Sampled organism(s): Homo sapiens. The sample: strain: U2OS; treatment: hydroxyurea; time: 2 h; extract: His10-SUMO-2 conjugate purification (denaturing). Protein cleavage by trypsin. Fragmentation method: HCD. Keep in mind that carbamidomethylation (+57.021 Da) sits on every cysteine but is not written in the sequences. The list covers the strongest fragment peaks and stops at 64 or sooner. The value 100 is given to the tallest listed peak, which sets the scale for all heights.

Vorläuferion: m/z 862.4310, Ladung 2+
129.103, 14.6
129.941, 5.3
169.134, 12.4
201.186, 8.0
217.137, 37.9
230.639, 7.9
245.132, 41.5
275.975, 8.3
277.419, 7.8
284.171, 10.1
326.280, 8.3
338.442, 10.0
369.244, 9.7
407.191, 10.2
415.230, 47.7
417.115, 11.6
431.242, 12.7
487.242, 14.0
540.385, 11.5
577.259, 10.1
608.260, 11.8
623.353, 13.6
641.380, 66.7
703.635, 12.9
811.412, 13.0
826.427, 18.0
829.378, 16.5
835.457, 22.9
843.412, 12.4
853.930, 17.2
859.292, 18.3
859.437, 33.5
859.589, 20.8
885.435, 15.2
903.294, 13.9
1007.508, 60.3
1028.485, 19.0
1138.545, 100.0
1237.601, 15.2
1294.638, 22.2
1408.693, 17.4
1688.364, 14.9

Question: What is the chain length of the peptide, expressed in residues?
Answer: Residue count: 16.

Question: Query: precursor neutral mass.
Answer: By the relation M = (m/z − 1.00728) × 2, M is 1722.847 Da.

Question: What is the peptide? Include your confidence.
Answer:
1) LMANGVMGDGHPLFHK (90%)

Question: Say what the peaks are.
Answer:
mz,ion
129.103,y(1)-H2O
217.137,a(2)
245.132,b(2)
284.171,y(2)
431.242,y(3)
487.242,b(5)
641.380,y(5)
835.457,y(7)
1007.508,y(9)
1138.545,y(10)
1237.601,y(11)
1294.638,y(12)
1408.693,y(13)

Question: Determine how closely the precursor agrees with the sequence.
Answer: The m/z calculates to 862.4240, so the error is +8.1 ppm.

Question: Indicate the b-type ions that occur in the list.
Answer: b2 and b5.

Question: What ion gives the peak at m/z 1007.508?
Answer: Assignment for m/z 1007.508: y(9), i.e. the last 9 residues (GDGHPLFHK), charge 1+.